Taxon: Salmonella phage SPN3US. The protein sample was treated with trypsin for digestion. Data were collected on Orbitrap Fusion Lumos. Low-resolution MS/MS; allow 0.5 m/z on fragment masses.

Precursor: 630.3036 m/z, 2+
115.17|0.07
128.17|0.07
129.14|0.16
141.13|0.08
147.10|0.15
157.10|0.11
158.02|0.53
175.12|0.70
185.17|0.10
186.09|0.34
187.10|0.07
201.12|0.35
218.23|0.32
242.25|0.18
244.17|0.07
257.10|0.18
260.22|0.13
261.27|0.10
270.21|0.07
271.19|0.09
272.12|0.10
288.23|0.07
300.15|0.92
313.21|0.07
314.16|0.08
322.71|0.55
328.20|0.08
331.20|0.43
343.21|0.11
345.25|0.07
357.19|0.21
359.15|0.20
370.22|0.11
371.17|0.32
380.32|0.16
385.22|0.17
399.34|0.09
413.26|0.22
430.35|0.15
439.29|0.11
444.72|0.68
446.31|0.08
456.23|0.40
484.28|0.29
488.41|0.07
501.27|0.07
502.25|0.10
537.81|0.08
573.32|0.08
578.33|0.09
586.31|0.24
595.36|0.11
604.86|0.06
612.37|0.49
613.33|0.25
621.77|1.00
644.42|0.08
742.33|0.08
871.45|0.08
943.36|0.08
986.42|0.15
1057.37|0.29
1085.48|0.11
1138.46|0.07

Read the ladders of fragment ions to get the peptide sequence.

The precursor, m/z 630.3036 with charge state 2+, has neutral mass 1258.593 Da.

y ladder, starting at 19.018 for water plus a proton, read from the C-terminus:
y1 175.12: +156.10 = R
y2 288.23: +113.11 = L/I
y3 359.15: +70.92 = A
y4 488.41: +129.26 = E
y5 644.42: +156.01 = R
Interval from the last y ion to the full peptide (MH+): 615.18 = an open gap

b series read N-terminus first; origin at a proton (1.007):
b2 186.09: +185.08 = possibly A + N, or G + K/Q
b3 257.10: +71.01 = A
b5 501.27: +244.17 = possibly D + E, or F + P, or L/I + M, or M(+15.99) + P
b 1085.48: +584.21 = an open gap
Going from the last b ion to the whole peptide (MH+ minus water): 156.11 = R

Across the two ladders, b 501.27 to the complement of y 644.42: 114.92 = D

These steps get as far as {185.08}A{244.17}DREALR, leaving the gaps open. L = Leu or Ile.

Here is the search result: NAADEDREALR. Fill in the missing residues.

185.08 Da is NA, whose residues add up to 185.080.
244.17 Da is DE, whose residues add up to 244.070.
Whole peptide: calculated 1258.590 Da, measured 1258.593.

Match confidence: 99%
Labelled peaks: y1-H2O at 157.10, a2 at 158.02, y1 at 175.12, b2 at 186.09, b3 at 257.10, y2-H2O at 270.21, y2-NH3 at 271.19, y2 at 288.23, y5++ at 322.71, y3 at 359.15, y6++ at 380.32, y7++ at 444.72, b5-NH3 at 484.28, y4 at 488.41, b5 at 501.27, y8++ at 502.25, y9++ at 537.81, y10++ at 573.32, p-H2O++ at 621.77, y5 at 644.42, y6-NH3 at 742.33, y7-NH3 at 871.45, y8-NH3 at 986.42, b10 at 1085.48